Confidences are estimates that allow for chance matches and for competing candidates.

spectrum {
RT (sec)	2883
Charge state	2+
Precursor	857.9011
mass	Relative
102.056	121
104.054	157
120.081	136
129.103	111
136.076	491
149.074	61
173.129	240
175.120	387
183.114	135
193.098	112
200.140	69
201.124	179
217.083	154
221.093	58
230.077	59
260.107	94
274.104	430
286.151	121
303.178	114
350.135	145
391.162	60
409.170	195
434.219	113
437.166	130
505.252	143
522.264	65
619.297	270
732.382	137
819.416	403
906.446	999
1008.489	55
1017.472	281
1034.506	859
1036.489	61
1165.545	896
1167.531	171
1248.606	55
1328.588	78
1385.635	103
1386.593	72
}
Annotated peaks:
175.120,y1
303.178,y2
434.219,y3
505.252,y4
619.297,y5
732.382,y6
819.416,y7
906.446,y8
1034.506,y9
1165.545,y10
1385.635,y12
201.124,b2
286.151,y2-NH3
1017.472,y9-NH3
183.114,b2-H2O
173.129,a2
193.098,internal GY-CO
217.083,internal SE
221.093,internal GY
260.107,internal MQ
274.104,internal SEG
350.135,internal EGY
437.166,internal SEGY
102.056,immonium E
104.054,immonium M
136.076,immonium Y
Candidates, best first:
#1 ISEGYMQSSLNAMQR, near certain
Share of listed intensity explained: 85%
Backbone bonds with an ion: 12 of 14
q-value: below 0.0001
Precursor neutral mass: 1713.788 Da
Order taken from the database: I1-S2, G4-Y5

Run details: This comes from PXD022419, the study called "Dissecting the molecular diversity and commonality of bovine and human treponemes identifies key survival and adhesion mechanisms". Experimental condition: material: cell pellet. The peptides result from digestion with trypsin. Spectra were acquired on Q Exactive.